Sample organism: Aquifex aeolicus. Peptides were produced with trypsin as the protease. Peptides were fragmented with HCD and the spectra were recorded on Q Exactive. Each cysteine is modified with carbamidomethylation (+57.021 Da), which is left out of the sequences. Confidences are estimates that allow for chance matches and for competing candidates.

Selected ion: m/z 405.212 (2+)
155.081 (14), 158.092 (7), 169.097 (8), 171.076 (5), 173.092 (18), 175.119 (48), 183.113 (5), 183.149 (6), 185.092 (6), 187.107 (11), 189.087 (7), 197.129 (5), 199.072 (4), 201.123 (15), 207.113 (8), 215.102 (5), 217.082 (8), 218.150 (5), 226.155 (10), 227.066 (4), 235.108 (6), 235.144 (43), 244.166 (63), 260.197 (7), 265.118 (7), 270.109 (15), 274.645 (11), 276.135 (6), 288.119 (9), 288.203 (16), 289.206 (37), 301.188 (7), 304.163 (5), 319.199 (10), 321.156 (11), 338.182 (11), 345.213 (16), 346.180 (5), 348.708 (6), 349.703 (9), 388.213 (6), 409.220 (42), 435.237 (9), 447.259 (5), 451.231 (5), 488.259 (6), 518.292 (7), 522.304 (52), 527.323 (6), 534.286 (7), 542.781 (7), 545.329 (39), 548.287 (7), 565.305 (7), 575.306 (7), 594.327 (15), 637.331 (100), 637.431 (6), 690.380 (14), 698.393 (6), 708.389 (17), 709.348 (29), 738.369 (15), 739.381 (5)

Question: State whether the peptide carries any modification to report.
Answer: Negative.

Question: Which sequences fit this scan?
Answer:
1) ATDLAYR | 99%

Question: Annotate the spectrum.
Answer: 637.331 (y5), 522.304 (y4), 175.119 (y1), 409.220 (y3), 173.092 (b2), 270.109 (b3-H2O), 155.081 (b2-H2O), 338.182 (y2), 321.156 (y2-NH3), 288.119 (b3), 158.092 (y1-NH3)